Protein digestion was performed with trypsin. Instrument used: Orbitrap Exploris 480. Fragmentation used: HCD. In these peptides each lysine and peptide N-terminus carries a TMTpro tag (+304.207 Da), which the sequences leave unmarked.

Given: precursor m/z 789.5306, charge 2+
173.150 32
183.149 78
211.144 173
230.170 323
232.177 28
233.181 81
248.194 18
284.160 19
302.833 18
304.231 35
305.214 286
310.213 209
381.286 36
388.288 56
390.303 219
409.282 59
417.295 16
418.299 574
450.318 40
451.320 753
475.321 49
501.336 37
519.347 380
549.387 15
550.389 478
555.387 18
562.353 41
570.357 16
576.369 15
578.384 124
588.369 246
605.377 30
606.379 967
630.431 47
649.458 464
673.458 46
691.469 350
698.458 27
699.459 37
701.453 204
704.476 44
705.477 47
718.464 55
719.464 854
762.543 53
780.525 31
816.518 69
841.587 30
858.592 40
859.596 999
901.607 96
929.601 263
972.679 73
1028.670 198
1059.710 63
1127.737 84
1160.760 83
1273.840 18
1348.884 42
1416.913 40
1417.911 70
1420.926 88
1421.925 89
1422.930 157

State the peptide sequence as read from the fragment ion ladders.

The precursor sits at m/z 789.5306 with charge 2+, so the neutral mass is 1577.047 Da.

y ions, from the C-terminus, starting at water plus a proton (19.018):
y1 451.320: +432.302 = K(+304.21)
y2 550.389: +99.069 = V
y3 649.458: +99.069 = V
y4 762.543: +113.085 = L/I
y5 859.596: +97.053 = P
y6 972.679: +113.083 = L/I
y7 1059.710: +87.031 = S
y8 1160.760: +101.050 = T
MH+ minus the last y ion: 417.29 = L/I with the terminal +304.21

Stepping through the b ions from the N-terminus, beginning from a proton (1.007):
b1 418.299: +417.292 = L/I with the terminal +304.21
b2 519.347: +101.048 = T
b3 606.379: +87.032 = S
b4 719.464: +113.085 = L/I
b5 816.518: +97.054 = P
b6 929.601: +113.083 = L/I
b7 1028.670: +99.069 = V
b8 1127.737: +99.067 = V
The last b ion falls 432.31 short of MH+ minus water, which corresponds to K(+304.21)

The peptide that matches is LTSLPIVVK, with a calculated mass of 1577.041 Da. Note that the steps do not separate L from I.

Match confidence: confident, 99%
Peak labels: 451.320 y1 | 550.389 y2 | 649.458 y3 | 762.543 y4 | 859.596 y5 | 972.679 y6 | 1059.710 y7 | 1160.760 y8 | 418.299 b1 | 519.347 b2 | 606.379 b3 | 719.464 b4 | 816.518 b5 | 929.601 b6 | 1028.670 b7 | 1127.737 b8 | 501.336 b2-18 | 588.369 b3-18 | 701.453 b4-18 | 390.303 a1 | 578.384 a3 | 691.469 a4 | 901.607 a6 | 780.525 p-18(2+) | 183.149 int LP-28 | 211.144 int LP | 310.213 int PIV | 409.282 int PIVV | 305.214 tag ion